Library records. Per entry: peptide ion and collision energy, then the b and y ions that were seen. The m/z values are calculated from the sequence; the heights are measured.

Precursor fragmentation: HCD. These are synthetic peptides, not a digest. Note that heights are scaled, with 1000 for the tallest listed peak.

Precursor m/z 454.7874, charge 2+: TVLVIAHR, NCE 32
175.119; 150 = y(1)
201.123; 650 = b(2)
248.653; 50 = y(4)^2+
298.187; 40 = y(5)^2+
312.178; 70 = y(2)
314.207; 270 = b(3)
354.729; 120 = y(6)^2+
383.215; 250 = y(3)
404.264; 20 = y(7)^2+
413.276; 40 = b(4)
496.299; 720 = y(4)
595.367; 580 = y(5)
708.452; 1000 = y(6)
807.520; 10 = y(7)

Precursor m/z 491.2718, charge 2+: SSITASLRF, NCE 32
166.086; 20 = y(1)
175.071; 100 = b(2)
288.155; 30 = b(3)
322.187; 20 = y(2)
389.203; 50 = b(4)
435.271; 40 = y(3)
522.303; 240 = y(4)
593.341; 460 = y(5)
694.388; 1000 = y(6)
807.472; 160 = y(7)
894.504; 10 = y(8)

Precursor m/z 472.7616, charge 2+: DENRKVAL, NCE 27
132.102; 170 = y(1)
203.139; 560 = y(2)
245.077; 150 = b(2)
302.207; 40 = y(3)
322.162; 60 = b(5)^2+
350.727; 390 = y(6)^2+
371.696; 720 = b(6)^2+
407.214; 1000 = b(7)^2+
415.248; 600 = y(7)^2+
430.302; 40 = y(4)
515.221; 60 = b(4)
586.404; 20 = y(5)
643.316; 360 = b(5)
700.446; 140 = y(6)
742.384; 670 = b(6)
813.421; 100 = b(7)

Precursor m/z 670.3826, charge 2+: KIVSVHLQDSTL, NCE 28
132.102; 178 = y(1)
233.150; 778 = y(2)
242.186; 378 = b(2)
320.182; 111 = y(3)
332.711; 44 = b(6)^2+
341.255; 511 = b(3)
389.253; 44 = b(7)^2+
428.287; 111 = b(4)
435.209; 89 = y(4)
453.282; 333 = b(8)^2+
510.795; 1000 = b(9)^2+
527.355; 489 = b(5)
554.311; 978 = b(10)^2+
563.267; 356 = y(5)
604.835; 1000 = b(11)^2+
664.414; 578 = b(6)
676.351; 200 = y(6)
777.498; 578 = b(7)
813.410; 778 = y(7)
905.557; 333 = b(8)
912.479; 133 = y(8)
999.511; 511 = y(9)
1020.584; 289 = b(9)
1098.579; 933 = y(10)
1107.616; 267 = b(10)
1208.663; 67 = b(11)
1211.663; 289 = y(11)